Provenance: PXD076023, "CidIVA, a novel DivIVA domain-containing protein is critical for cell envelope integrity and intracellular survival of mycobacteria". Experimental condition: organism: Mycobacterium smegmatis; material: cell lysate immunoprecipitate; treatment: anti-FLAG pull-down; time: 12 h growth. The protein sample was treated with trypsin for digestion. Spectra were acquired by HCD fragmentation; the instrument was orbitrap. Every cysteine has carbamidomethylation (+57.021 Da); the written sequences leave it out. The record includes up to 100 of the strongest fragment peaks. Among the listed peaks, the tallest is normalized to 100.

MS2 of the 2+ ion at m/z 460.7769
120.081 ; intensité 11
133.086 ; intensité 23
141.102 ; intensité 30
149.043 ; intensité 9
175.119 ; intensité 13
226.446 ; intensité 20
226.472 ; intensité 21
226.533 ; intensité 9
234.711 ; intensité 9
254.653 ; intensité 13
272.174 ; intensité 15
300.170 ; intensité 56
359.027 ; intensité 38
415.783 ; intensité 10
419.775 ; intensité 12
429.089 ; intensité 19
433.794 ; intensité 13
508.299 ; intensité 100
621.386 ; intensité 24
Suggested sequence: LWIPVHR, strong
PTMs: none | Elemental formula: C45H69N13O8 | Theoretical neutral mass: 919.5392 Da | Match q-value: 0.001 | Order not shown by the fragments: L1-W2, P4-H6
Fragment ions: 175.119: y1; 254.653: y4^2+; 272.174: a2; 300.170: b2; 508.299: y4; 621.386: y5